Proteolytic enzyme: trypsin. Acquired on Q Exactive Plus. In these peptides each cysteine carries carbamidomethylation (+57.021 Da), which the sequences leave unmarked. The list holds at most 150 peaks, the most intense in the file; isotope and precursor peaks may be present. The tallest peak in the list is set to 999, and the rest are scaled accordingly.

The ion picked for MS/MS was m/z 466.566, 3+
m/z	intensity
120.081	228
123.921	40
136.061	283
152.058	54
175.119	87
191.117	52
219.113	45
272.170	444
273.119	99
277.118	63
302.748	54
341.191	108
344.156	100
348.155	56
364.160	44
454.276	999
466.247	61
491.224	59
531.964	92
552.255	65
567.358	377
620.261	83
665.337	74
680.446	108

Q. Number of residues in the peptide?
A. 12 amino acid residues.

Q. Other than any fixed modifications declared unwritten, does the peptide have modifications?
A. Yes, phosphorylation on S10.

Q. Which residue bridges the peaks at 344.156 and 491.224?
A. The spacing of 147.068 matches phenylalanine (F), whose residue mass is 147.068.

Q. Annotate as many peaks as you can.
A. y1 = 175.12 | y2 = 272.17 | y4 = 552.26 | y5 = 665.34 | b3 = 273.12 | b4 = 344.16 | b5 = 491.22 | b6 = 620.26 | y3-H3PO4 = 341.19 | y4-H3PO4 = 454.28 | y5-H3PO4 = 567.36 | y6-H3PO4 = 680.45 | AF-CO internal = 191.12 | AF internal = 219.11 | FE internal = 277.12 | AFE internal = 348.16 | imm. F = 120.08

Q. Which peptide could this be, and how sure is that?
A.
1. SGQAFELILS(+79.97)PR (0.99)

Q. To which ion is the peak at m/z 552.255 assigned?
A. The ion at m/z 552.255 is y4, corresponding to the last 4 residues (LSPR), charge 1+.

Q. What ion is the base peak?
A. That peak, m/z 454.276, is y4-H3PO4: the last 4 residues (LSPR), charge 1+ after loss of phosphoric acid.